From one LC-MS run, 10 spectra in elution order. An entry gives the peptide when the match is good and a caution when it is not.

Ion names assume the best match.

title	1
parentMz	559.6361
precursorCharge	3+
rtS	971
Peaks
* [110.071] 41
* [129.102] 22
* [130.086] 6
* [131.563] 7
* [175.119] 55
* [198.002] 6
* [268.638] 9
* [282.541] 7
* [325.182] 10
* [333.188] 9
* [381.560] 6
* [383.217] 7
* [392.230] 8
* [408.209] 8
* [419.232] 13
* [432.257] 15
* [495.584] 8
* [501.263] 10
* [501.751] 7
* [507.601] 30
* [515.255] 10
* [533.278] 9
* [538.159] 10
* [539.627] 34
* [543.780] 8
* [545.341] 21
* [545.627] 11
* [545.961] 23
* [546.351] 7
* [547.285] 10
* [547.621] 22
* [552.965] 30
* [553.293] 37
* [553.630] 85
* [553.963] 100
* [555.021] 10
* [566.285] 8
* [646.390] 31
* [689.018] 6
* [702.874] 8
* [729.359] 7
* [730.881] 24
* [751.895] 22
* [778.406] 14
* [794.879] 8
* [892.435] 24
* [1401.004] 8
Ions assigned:
| m/z | ion |
|---|---|
| 175.119 | y1 +R |
| 333.188 | y3 +GT |
| 432.257 | y4 +V |
| 545.341 | y5 +I |
| 646.390 | y6 +T |
| 392.230 | y7++ +H |
| 702.874 | y12++ |
| 408.209 | b3 +RNH |
| 268.638 | b4++ +Q |
| 325.182 | b5++ +L |
| 778.406 | b6 +E |
| 892.435 | b7 +N |
| 515.255 | b8++ +H |
| 383.217 | y7-H2O++ |
| 552.965 | precursor-H2O+++ |
| 553.293 | precursor-NH3+++ |
| 110.071 | imm H |
| 553.630 | precursor-NH3+++ M+1 |
| 553.963 | precursor-NH3+++ M+2 |
Proposed peptide: RNHQLENHTIVGTR via the M+2 peak
Confidence in the match: high
Mods: none
Elemental formula: C69H115N27O22
Monoisotopic mass: 1673.8710 Da

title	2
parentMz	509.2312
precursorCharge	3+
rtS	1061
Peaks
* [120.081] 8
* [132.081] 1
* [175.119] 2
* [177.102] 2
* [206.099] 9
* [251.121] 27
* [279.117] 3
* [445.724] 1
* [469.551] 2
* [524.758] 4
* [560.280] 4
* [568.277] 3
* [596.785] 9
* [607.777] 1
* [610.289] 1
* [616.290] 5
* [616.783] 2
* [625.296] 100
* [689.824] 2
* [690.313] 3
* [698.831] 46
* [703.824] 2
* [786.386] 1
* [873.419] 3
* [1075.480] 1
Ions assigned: no ion series assigned
Proposed peptide: unknown

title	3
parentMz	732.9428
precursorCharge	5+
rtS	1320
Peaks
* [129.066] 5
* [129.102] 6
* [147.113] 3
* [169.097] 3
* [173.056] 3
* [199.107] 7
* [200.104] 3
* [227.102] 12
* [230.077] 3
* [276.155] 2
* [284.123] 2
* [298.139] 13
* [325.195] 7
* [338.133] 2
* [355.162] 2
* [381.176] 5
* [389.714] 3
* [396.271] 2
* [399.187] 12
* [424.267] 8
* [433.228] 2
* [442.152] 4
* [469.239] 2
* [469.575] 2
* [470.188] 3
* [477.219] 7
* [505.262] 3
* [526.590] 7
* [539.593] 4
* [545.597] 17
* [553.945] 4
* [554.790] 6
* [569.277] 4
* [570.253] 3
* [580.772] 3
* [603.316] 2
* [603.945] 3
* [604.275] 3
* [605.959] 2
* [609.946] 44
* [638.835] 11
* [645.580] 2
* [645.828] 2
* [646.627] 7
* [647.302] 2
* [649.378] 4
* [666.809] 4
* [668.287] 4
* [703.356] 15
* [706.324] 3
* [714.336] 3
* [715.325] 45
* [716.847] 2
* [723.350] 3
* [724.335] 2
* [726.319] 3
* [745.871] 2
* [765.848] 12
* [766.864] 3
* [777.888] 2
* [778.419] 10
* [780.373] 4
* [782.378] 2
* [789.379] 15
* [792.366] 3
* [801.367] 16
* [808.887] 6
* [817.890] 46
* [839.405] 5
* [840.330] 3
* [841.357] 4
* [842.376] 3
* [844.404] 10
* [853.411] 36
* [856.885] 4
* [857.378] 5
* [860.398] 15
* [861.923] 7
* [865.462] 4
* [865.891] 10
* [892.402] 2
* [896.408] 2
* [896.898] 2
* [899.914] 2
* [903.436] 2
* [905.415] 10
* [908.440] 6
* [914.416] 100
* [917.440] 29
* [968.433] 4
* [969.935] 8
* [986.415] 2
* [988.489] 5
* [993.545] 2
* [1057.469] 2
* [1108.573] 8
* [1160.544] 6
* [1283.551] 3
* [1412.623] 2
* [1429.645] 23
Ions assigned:
| m/z | ion |
|---|---|
| 147.113 | y1 +K |
| 276.155 | y2 +E |
| 505.262 | y4 +TQ |
| 860.398 | y7 +PEE |
| 988.489 | y8 +K |
| 1160.544 | y10 +GD |
| 580.772 | y10++ |
| 1429.645 | y13 +PGD |
| 715.325 | y13++ |
| 477.219 | y13+++ |
| 765.848 | y14++ +T |
| 801.367 | y15++ +A |
| 865.891 | y16++ +E |
| 914.416 | y17++ +P |
| 609.946 | y17+++ |
| 169.097 | b2 +AP |
| 325.195 | b3 +R |
| 424.267 | b4 +V |
| 649.378 | b6 +PQ |
| 778.419 | b7 +E |
| 389.714 | b7++ |
| 433.228 | b8++ +S |
| 993.545 | b9 +K |
| 1108.573 | b10 +D |
| 554.790 | b10++ |
| 603.316 | b11++ +P |
| 638.835 | b12++ +A |
| 703.356 | b13++ +E |
| 469.239 | b13+++ |
| 789.379 | b15++ +GN(deam) |
| 526.590 | b15+++ |
| 817.890 | b16++ +G |
| 545.597 | b16+++ |
| 853.411 | b17++ +A |
| 569.277 | b17+++ |
| 917.440 | b18++ +Q |
| 129.102 | y1-H2O |
| 1412.623 | y13-NH3 |
| 706.324 | y13-H2O++ |
| 792.366 | y15-H2O++ |
| 856.885 | y16-H2O++ |
| 857.378 | y16-NH3++ |
| 905.415 | y17-H2O++ |
| 969.935 | y18-NH3++ |
| 723.350 | b14-NH3++ |
| 780.373 | b15-H2O++ |
| 808.887 | b16-H2O++ |
| 844.404 | b17-H2O++ |
| 908.440 | b18-H2O++ |
| 396.271 | a4 |
| 129.066 | internal-GA |
| 173.056 | internal-GN(deam) |
| 199.107 | internal-TP |
| 200.104 | internal-AQ |
| 227.102 | internal-PE |
| 230.077 | internal-GN(deam)G |
| 284.123 | internal-DPA |
| 298.139 | internal-PAE |
| 355.162 | internal-PQE |
| 399.187 | internal-PEAT |
| 470.188 | internal-PAEGN(deam) |
| 570.253 | internal-PGDGDK |
| 469.575 | b13+++ M+1 |
Proposed peptide: APRVPQESKDPAEGN(deam)GAQPEATPGDGDKPEETQEK
Confidence in the match: high
Mods: deamidation on N15
Elemental formula: C151H238N44O62
Monoisotopic mass: 3659.6823 Da

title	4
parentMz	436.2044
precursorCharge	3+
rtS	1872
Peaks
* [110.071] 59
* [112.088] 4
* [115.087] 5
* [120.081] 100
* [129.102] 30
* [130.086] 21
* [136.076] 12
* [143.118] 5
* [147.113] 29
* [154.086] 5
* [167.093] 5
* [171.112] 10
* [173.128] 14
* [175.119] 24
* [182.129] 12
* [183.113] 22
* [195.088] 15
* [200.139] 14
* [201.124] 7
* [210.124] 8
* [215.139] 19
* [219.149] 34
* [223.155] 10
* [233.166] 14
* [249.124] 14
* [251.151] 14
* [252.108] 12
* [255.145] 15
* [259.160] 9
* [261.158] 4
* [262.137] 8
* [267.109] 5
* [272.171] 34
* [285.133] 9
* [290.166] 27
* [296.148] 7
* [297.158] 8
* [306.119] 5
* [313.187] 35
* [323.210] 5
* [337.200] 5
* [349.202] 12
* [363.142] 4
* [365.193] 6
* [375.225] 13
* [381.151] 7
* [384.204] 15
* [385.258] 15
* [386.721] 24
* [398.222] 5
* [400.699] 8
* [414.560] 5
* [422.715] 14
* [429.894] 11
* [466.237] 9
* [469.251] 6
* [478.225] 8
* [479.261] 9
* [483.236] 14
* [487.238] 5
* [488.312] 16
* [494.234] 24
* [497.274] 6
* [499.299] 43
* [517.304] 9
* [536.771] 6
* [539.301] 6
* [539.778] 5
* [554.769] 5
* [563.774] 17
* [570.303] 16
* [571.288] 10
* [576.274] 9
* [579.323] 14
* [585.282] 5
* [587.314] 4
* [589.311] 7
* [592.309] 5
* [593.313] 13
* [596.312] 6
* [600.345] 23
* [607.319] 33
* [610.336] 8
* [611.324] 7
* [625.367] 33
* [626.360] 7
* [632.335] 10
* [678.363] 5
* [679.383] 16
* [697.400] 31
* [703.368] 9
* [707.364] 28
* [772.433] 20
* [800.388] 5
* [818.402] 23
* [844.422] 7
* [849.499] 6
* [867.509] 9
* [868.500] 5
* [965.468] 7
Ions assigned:
| m/z | ion |
|---|---|
| 175.119 | y1 +R |
| 570.303 | y4 +TFF |
| 707.364 | y5 +H |
| 844.422 | y6 +H |
| 422.715 | y6++ |
| 487.238 | y7++ +E |
| 536.771 | y8++ +V |
| 110.071 | imm H |
| 112.088 | imm R-NH3 |
| 120.081 | imm F |
Proposed peptide: AC(cam)VEHHTFFR via the M+3 peak
Confidence in the match: high
Mods: carbamidomethylation on C2
Elemental formula: C58H82N18O15S
Monoisotopic mass: 1302.5928 Da

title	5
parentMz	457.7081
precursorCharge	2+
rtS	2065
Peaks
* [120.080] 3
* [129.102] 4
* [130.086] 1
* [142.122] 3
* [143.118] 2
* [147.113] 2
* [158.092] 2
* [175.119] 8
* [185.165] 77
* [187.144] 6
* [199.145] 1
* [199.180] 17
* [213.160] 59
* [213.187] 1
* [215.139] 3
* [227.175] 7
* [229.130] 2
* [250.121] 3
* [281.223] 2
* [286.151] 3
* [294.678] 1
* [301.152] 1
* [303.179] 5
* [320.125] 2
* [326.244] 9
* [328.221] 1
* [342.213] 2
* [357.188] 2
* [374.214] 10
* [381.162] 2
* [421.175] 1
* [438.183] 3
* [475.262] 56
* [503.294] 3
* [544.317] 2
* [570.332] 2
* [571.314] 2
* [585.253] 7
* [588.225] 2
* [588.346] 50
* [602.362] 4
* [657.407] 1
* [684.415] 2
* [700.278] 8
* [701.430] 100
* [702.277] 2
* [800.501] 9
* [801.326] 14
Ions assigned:
| m/z | ion |
|---|---|
| 147.113 | y1 +K |
| 250.121 | y2 +C |
| 381.162 | y3 +M |
| 438.183 | y4 +G |
| 585.253 | y5 +F |
| 700.278 | y6 +D |
| 801.326 | y7 +T |
| 215.139 | b2 +IT |
| 129.102 | y1-H2O |
| 130.086 | y1-NH3 |
| 187.144 | a2 |
| 120.080 | imm F |
Proposed peptide: ITDFGMCK
Confidence in the match: high
Mods: none
Elemental formula: C39H63N9O12S2
Monoisotopic mass: 913.4038 Da

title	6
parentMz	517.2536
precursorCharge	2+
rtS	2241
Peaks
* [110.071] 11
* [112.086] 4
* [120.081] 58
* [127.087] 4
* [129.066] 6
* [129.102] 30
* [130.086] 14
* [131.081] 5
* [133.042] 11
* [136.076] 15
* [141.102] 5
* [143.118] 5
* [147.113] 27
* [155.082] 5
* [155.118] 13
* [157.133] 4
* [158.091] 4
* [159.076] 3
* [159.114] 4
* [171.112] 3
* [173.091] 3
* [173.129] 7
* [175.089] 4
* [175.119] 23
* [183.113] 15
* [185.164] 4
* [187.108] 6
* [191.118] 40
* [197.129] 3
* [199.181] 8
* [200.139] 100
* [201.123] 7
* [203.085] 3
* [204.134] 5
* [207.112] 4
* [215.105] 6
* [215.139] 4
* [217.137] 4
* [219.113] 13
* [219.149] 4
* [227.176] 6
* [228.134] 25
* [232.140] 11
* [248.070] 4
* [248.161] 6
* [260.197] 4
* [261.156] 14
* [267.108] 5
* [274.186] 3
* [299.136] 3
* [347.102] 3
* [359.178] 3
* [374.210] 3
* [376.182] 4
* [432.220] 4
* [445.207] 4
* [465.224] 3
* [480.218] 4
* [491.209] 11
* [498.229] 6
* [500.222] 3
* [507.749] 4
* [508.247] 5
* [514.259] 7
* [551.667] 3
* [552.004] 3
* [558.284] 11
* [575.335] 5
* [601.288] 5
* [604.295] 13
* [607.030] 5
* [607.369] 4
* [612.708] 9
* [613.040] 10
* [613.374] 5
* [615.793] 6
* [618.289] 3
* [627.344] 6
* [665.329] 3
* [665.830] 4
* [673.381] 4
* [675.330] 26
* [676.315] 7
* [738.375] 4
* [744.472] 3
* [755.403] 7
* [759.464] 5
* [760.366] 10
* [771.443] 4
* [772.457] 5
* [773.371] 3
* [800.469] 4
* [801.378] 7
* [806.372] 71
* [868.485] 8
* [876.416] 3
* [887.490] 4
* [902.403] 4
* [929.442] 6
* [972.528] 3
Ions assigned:
| m/z | ion |
|---|---|
| 147.113 | y1 +K |
| 204.134 | y2 +G |
| 261.156 | y3 +G |
| 376.182 | y4 +D |
| 491.209 | y5 +S(fo) |
| 604.295 | y6 +L |
| 675.330 | y7 +A |
| 806.372 | y8 +M |
| 228.134 | b2 +NI |
| 359.178 | b3 +M |
| 129.102 | y1-H2O |
| 130.086 | y1-NH3 |
| 187.108 | y2-NH3 |
| 200.139 | a2 |
| 508.247 | precursor-H2O++ |
Proposed peptide: NIMALS(fo)DGGK
Confidence in the match: high
Mods: formylation on S6
Elemental formula: C42H72N12O16S
Monoisotopic mass: 1032.4910 Da

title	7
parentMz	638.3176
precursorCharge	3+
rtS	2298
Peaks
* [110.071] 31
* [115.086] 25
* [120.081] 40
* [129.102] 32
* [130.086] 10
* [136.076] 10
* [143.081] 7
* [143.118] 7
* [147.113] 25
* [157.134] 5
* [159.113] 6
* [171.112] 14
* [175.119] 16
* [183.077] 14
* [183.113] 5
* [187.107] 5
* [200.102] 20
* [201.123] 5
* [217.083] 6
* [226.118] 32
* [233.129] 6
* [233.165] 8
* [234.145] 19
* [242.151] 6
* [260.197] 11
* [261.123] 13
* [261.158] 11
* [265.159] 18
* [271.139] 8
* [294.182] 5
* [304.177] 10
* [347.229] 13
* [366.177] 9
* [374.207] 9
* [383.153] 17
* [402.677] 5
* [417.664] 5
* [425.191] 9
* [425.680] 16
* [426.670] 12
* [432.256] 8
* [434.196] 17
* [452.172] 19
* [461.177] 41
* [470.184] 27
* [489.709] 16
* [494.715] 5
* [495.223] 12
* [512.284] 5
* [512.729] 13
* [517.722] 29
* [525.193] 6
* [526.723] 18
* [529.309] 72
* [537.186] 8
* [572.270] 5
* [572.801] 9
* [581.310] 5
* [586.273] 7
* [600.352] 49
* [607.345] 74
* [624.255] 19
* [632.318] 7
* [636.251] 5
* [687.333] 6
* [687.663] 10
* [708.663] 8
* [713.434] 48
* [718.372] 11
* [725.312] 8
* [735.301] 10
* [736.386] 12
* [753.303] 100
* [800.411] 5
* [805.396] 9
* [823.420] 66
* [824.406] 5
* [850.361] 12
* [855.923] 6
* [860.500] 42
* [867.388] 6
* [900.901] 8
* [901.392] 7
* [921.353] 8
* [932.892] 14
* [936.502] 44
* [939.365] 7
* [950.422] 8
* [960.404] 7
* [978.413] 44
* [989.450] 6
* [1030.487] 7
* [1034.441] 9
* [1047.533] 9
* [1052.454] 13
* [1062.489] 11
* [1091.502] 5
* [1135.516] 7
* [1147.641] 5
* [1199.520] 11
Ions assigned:
| m/z | ion |
|---|---|
| 175.119 | y1 +R |
| 432.256 | y4 +GTV |
| 529.309 | y5 +P |
| 265.159 | y5++ |
| 600.352 | y6 +A |
| 713.434 | y7 +I |
| 860.500 | y8 +F |
| 1147.641 | y11 +SSL |
| 537.186 | b4 |
| 636.251 | b5 +V |
| 383.153 | b6++ +E |
| 426.670 | b7++ +S |
| 939.365 | b8 +S |
| 470.184 | b8++ |
| 1052.454 | b9 +L |
| 526.723 | b9++ |
| 1199.520 | b10 +F |
| 512.284 | y5-NH3 |
| 417.664 | b7-H2O++ |
| 921.353 | b8-H2O |
| 461.177 | b8-H2O++ |
| 1034.441 | b9-H2O |
| 517.722 | b9-H2O++ |
| 1135.516 | b10-CH4SO |
| 632.318 | precursor-NH3+++ |
| 226.118 | internal-APG |
| 366.177 | internal-HVE |
| 110.071 | imm H |
| 120.081 | imm F |
Proposed peptide: HM(ox)DHVESSLFIAPGTVR via the M+1 peak
Confidence in the match: moderate
Close rivals: HMDH(ox)VESSLFIAPGTVR via the M+1 peak (very low); H(ox)MDHVESSLFIAPGTVR via the M+1 peak (very low)
Same sequence; the site is what is uncertain.

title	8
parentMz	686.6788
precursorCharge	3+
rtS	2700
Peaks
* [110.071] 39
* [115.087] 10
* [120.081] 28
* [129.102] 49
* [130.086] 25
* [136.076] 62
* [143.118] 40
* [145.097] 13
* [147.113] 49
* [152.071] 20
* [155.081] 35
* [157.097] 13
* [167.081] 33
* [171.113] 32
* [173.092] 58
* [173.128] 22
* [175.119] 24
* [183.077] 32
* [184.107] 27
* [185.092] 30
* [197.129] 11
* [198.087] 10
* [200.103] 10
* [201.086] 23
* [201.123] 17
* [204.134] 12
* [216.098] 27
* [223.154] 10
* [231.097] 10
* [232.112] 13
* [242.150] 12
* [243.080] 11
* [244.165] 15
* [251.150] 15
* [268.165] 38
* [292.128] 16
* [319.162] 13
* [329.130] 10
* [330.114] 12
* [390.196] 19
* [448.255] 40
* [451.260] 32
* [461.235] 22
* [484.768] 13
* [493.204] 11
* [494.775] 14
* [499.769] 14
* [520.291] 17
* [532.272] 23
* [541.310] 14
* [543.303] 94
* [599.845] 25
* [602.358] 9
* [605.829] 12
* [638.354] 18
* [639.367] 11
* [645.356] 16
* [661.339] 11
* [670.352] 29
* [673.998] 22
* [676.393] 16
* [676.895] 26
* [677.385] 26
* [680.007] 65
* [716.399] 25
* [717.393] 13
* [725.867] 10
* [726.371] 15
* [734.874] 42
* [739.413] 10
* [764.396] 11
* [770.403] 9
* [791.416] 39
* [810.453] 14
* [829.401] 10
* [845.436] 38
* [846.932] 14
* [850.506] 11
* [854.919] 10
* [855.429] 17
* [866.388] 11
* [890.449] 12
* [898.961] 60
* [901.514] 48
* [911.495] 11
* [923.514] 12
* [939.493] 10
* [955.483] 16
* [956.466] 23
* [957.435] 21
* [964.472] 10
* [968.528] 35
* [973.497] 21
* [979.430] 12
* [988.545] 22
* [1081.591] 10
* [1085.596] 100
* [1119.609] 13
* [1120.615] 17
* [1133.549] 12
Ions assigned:
| m/z | ion |
|---|---|
| 147.113 | y1 +K |
| 204.134 | y2 +G |
| 602.358 | y5 +REL |
| 739.413 | y6 +H |
| 810.453 | y7 +A |
| 911.495 | y8 +T |
| 968.528 | y9 +G |
| 484.768 | y9++ |
| 541.310 | y10++ +L |
| 605.829 | y11++ +E |
| 670.352 | y12++ +E |
| 734.874 | y13++ +E |
| 791.416 | y14++ +L |
| 898.961 | y16++ +SQ |
| 964.472 | y17++ +M |
| 129.102 | y1-H2O |
| 130.086 | y1-NH3 |
| 661.339 | y12-H2O++ |
| 725.867 | y13-H2O++ |
| 846.932 | y15-NH3++ |
| 890.449 | y16-NH3++ |
| 955.483 | y17-H2O++ |
| 243.080 | b2-NH3 |
| 329.130 | b3-H2O |
| 330.114 | b3-NH3 |
| 232.112 | a2 |
| 680.007 | precursor-H2O+++ |
| 110.071 | imm H |
| 726.371 | y13-H2O++ M+1 |
Proposed peptide: QMSQLEEELGTAHRELGK via the M+2 peak
Confidence in the match: very high
Mods: none
Elemental formula: C85H142N26O31S
Monoisotopic mass: 2055.0055 Da

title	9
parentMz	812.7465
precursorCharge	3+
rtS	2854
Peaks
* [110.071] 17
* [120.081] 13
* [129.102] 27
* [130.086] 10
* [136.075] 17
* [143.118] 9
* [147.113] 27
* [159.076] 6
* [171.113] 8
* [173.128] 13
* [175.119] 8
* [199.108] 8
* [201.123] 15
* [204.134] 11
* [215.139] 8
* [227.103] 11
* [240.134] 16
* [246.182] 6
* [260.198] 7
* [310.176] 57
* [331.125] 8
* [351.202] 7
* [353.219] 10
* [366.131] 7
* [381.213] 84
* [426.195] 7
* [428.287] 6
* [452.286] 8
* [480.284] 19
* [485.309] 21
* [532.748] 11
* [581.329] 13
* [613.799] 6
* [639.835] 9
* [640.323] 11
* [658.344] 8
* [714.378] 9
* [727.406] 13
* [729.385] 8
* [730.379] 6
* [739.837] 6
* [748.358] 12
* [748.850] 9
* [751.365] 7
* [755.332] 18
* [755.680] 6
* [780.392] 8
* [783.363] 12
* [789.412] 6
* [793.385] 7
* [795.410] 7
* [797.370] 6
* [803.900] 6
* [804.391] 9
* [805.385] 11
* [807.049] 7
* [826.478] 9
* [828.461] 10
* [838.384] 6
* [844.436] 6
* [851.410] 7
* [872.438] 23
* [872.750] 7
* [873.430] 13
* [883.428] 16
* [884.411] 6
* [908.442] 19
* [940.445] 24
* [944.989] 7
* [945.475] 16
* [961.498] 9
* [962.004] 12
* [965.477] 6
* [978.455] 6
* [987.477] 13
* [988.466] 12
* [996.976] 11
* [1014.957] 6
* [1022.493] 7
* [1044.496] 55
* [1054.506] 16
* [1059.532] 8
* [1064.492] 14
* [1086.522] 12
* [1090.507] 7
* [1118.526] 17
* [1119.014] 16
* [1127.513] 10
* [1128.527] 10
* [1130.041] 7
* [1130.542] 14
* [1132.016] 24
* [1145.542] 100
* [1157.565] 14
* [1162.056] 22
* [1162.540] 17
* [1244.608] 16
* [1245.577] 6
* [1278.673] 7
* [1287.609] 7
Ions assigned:
| m/z | ion |
|---|---|
| 147.113 | y1 +K |
| 204.134 | y2 +G |
| 351.202 | y3 +F |
| 1157.565 | y10 |
| 805.385 | y14++ |
| 826.478 | b7 |
| 1278.673 | b11 |
| 639.835 | b11++ |
| 789.412 | b14++ +PTT |
| 961.498 | b17++ +WTG |
| 129.102 | y1-H2O |
| 130.086 | y1-NH3 |
| 730.379 | b13-NH3++ |
| 215.139 | a2 |
| 120.081 | imm F |
| 136.075 | imm Y |
| 962.004 | b17++ M+1 |
Proposed peptide: LEAVREKPPEEPTTWTGYFGK via the M+1 peak
Confidence in the match: high
Mods: none
Elemental formula: C112H167N27O34
Monoisotopic mass: 2434.2169 Da

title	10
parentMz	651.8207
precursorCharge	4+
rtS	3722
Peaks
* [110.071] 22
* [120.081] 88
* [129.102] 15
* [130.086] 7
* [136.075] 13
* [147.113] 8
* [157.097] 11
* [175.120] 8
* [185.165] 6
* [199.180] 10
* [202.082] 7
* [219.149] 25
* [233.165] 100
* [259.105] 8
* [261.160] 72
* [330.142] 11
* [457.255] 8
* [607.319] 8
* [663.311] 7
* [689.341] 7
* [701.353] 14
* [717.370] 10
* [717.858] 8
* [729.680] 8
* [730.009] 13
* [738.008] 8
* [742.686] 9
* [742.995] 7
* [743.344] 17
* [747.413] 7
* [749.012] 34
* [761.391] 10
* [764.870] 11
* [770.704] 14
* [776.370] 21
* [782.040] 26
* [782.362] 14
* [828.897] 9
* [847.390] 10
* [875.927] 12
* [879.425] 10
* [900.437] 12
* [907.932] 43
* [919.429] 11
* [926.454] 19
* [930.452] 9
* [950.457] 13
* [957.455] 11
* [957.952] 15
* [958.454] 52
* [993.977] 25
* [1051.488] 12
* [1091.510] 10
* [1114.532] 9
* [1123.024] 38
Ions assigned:
| m/z | ion |
|---|---|
| 175.120 | y1 +R |
| 457.255 | y4 +ANP |
| 717.370 | y6 +M(ox)L |
| 919.429 | y8 +SD |
| 828.897 | y13++ |
| 879.425 | y14++ +T |
| 907.932 | y15++ +G |
| 958.454 | y16++ +T |
| 993.977 | y17++ +A |
| 730.009 | y19+++ +SN |
| 1123.024 | y20++ +G |
| 749.012 | y20+++ |
| 782.040 | y21+++ +V |
| 261.160 | b2 +IF |
| 926.454 | y16-CH4SO++ |
| 233.165 | a2 |
| 129.102 | internal-VG-CO |
| 157.097 | internal-VG |
| 202.082 | internal-SN |
| 259.105 | internal-GSN |
| 330.142 | internal-GSNA |
| 110.071 | imm H |
| 120.081 | imm F |
Proposed peptide: IFVGSNATGTELRHW(ox)SDM(ox)LANPR
Confidence in the match: low
Close rivals: IFVGSNATGTELRH(ox)WSDM(ox)LANPR (very low)
Same sequence; the site is what is uncertain.

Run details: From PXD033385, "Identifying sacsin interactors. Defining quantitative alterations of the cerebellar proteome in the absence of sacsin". Species in the dataset: Homo sapiens and Mus musculus. Sample conditions: strain: C57BL/6; material: cerebellum; genotype: wild type; extract: whole tissue lysate (8 M urea); method: Orbitrap Exploris 480. The peptides result from digestion with trypsin. Fragmentation was done with HCD.